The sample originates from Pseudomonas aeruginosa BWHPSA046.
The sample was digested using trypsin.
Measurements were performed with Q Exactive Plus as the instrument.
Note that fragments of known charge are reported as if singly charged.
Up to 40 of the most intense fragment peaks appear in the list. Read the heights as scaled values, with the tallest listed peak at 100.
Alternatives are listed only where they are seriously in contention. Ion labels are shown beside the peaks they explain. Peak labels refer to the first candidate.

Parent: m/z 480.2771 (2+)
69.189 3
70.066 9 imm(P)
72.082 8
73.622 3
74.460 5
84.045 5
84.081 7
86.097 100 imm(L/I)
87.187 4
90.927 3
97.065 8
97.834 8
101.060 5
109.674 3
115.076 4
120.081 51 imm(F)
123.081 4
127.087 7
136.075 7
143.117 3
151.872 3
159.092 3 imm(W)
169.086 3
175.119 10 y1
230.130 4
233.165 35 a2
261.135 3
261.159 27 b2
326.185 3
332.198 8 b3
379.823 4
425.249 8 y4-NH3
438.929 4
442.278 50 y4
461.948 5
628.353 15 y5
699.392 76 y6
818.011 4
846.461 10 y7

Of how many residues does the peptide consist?
Number of residues: 8.

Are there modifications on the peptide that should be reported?
Modifications to report: none.

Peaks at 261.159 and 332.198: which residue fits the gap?
Spacing 71.039 -> alanine (A), residue mass 71.037.

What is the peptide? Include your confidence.
LFAWPGLR (firm)

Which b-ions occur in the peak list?
b2 and b3.

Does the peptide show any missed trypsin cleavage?
No missed cleavages.

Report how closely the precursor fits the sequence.
Expected m/z 480.2767; deviation +0.8 ppm.

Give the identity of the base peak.
At m/z 86.097 the ion is imm(L/I), which denotes the immonium ion of leucine or isoleucine.